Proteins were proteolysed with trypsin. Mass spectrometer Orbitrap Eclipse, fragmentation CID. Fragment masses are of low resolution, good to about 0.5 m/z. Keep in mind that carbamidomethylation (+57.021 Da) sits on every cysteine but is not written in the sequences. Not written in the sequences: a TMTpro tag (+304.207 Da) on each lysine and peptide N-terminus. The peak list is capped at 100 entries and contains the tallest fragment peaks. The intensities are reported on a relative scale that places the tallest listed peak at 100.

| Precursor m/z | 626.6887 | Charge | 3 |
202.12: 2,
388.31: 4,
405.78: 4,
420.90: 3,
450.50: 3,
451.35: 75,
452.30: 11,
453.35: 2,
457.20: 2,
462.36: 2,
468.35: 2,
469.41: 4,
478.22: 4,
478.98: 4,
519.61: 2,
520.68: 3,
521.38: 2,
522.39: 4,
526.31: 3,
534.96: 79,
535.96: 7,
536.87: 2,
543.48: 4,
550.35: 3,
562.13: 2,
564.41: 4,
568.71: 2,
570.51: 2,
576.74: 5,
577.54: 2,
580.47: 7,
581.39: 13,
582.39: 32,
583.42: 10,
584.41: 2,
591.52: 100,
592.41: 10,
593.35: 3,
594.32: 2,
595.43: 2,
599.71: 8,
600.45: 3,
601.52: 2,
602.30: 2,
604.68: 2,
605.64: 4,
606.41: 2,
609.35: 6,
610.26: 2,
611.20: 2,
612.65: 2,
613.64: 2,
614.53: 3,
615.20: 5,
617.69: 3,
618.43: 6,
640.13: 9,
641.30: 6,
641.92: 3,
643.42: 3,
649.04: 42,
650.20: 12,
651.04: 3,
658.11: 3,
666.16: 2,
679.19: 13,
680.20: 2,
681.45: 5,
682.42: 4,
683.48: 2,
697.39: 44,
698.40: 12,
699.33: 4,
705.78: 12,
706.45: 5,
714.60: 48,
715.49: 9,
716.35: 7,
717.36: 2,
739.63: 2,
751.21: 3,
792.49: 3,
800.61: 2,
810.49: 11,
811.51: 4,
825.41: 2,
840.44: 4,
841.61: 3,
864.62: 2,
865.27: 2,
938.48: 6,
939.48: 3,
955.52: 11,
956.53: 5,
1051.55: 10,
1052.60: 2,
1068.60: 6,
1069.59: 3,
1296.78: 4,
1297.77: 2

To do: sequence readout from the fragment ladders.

With m/z 626.6887 and charge 3+, the precursor has a neutral mass of 1877.044 Da.

Stepping through the y ions from the C-terminus, beginning from water plus a proton (19.018):
y1 451.35: +432.33 = K(+304.21)
y2 582.39: +131.04 = M
y3 697.39: +115.00 = D
y4 810.49: +113.10 = L/I
Last y -> MH+ (whole peptide): 1067.56 = a gap, not read here

b series, N-terminal residue first, counted from a proton (1.007):
b1 468.35: +467.34 = Y with the terminal +304.21
b2 581.39: +113.04 = L/I
b(n) 840.44: +259.05 = a mass that would fit C(+57.02) + V, or M + Q
b(n) 955.52: +115.08 = D
b(n) 1068.60: +113.08 = L/I
b(n) 1296.78: +228.18 = a mass that would fit D + L/I, or E + V, or M + P, or N + N
Step from the last b ion to MH+ less water: 563.26 = a mass that would fit K(+304.21) + M

Together the steps give YL{259.05}DLLDMK, with each open stretch written as its mass. L is written for L/I.

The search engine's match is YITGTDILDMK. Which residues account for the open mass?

259.05 = TGT (calculated 259.117)
Total: 1877.047 Da calculated, 1877.044 Da from the precursor.

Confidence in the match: 0.99
Fragment ions: y4++ 405.78, b5++ 420.90, y1 451.35, y1 isotope 452.30, b1 468.35, b7++ 534.96, b2 581.39, y2 582.39, y2 isotope 583.42, b8++ 591.52, b9++ 649.04, y3 697.39, y3 isotope 698.40, y10++ or b10-H2O++ 705.78, b10++ 714.60, y4-H2O 792.49, y4 810.49, y4 isotope 811.51, b5 840.44, b6 955.52, b6 isotope 956.53, b7 1068.60, b7 isotope 1069.59, b9 1296.78